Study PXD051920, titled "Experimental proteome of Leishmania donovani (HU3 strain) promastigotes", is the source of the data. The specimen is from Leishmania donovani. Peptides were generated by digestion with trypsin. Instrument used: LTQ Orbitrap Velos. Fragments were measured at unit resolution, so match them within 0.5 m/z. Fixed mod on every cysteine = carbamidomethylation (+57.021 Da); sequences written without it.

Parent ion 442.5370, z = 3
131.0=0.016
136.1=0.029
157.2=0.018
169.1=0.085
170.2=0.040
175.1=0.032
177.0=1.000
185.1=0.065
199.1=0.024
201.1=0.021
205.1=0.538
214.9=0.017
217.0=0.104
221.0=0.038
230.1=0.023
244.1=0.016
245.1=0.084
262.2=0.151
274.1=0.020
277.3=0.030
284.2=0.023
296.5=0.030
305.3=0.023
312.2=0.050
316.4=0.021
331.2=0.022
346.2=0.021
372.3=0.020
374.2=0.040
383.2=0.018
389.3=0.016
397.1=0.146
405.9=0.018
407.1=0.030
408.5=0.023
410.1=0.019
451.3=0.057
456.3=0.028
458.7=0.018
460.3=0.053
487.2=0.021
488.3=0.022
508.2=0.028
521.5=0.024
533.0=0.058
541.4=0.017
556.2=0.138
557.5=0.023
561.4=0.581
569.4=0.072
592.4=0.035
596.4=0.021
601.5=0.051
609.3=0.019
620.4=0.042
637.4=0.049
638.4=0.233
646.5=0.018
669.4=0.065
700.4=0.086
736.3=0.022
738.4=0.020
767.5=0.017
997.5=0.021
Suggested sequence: GFGYANCPFHR 99%
Mods: only the fixed ones | Chemical formula: C60H80N18O15S | Calculated monoisotopic mass: 1324.5771 Da | Mass error: +9.1 ppm | Bond coverage: 7 of 10 | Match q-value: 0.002 | Observed mass: 1324.589 Da | Stretches of unproven order: G1-F2, A5-C7
Matched peaks: 177.0 (a2), 561.4 (y9²⁺), 205.1 (b2), 262.2 (b3), 397.1 (a4), 556.2 (y4), 245.1 (b3-NH3), 533.0 (y8²⁺), 451.3 (y7²⁺), 312.2 (y2), 175.1 (y1), 136.1 (immonium Y), 230.1 (y3²⁺)